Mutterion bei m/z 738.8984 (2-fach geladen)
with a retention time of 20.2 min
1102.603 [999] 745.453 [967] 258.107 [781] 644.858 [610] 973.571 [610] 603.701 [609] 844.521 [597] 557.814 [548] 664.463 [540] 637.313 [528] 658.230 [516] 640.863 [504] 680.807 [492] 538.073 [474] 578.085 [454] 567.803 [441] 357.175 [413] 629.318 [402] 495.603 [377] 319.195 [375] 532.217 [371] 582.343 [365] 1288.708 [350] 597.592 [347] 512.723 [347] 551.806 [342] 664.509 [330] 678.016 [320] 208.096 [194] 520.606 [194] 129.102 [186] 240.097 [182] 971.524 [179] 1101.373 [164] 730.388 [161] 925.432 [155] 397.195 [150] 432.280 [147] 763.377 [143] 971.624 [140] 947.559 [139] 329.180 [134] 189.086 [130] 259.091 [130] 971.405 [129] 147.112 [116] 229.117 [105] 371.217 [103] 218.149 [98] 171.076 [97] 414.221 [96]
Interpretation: STSVEEVGQKLTAK (confidence 99%)
Bonds covered: 9 of 13
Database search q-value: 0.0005
Neutral mass: 1475.782 Da
Assigned peaks: y1 (147.11), y2 (218.15), y3 (319.20), y4 (432.28), y7 (745.45), y8 (844.52), y9 (973.57), y10 (1102.60), y10^2+ (551.81), y12 (1288.71), y12^2+ (644.86), b2 (189.09), y1-18 (129.10), b2-18 (171.08), b3-18 (258.11), b4-18 (357.18), precursor-17^2+ (730.39)

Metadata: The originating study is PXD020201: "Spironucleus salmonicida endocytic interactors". The analysed material came from Spironucleus salmonicida. Experimental condition: extract: native anti-HA co-immunoprecipitation eluate. Cleaved with trypsin. The measurements were made on Orbitrap Fusion Lumos.